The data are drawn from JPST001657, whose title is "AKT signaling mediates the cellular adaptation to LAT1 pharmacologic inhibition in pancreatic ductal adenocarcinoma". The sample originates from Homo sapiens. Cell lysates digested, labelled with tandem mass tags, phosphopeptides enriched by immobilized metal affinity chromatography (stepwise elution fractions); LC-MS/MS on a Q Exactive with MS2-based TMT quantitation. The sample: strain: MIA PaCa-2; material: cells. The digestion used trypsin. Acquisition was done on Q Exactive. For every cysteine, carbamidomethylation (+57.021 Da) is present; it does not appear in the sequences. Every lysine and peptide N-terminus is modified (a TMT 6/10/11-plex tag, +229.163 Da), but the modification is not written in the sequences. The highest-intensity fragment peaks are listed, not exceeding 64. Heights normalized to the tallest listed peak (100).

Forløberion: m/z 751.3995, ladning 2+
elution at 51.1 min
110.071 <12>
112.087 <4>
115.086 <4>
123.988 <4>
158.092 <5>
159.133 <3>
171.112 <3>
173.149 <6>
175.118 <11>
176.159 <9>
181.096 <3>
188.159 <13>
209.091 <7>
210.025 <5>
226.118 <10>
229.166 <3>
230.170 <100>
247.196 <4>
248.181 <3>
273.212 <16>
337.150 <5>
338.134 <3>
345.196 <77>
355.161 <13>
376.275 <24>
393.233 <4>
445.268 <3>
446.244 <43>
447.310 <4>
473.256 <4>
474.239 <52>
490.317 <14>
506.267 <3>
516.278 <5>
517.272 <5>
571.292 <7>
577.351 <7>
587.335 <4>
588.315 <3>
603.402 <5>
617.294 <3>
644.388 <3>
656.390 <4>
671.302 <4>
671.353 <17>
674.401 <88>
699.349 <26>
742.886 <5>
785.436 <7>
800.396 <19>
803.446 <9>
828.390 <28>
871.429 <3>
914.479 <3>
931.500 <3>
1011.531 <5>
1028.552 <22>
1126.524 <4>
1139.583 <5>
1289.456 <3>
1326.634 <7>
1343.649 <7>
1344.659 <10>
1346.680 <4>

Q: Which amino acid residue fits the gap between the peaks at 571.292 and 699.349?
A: The peaks are 128.057 apart, matching glutamine (Q) with residue mass 128.059.

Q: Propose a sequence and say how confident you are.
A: DEPQEPSNK, 99%

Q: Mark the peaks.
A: {"int(PQ)": 226.118, "intact tag": 230.170, "int(EPQ-H2O)": 337.150, "b1": 345.196, "int(EPQ)": 355.161, "y1": 376.275, "a2": 446.244, "b2": 474.239, "y2": 490.317, "y7-NH3²⁺": 506.267, "b3": 571.292, "y3": 577.351, "y4-H2O": 656.390, "a4": 671.353, "y4": 674.401, "b4": 699.349, "parent-NH3²⁺": 742.886, "y5-H2O": 785.436, "a5": 800.396, "y5": 803.446, "b5": 828.390, "y6-NH3": 914.479, "y6": 931.500, "y7-NH3": 1011.531, "y7": 1028.552, "b8": 1126.524, "y8-H2O": 1139.583}

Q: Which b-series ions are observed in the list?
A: b1, b2, b3, b4, b5 and b8.

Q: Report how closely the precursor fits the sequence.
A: The deviation from the calculated m/z of 751.3986 is +1.2 ppm.

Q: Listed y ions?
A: y1, y2, y3, y4, y5, y6 and y7.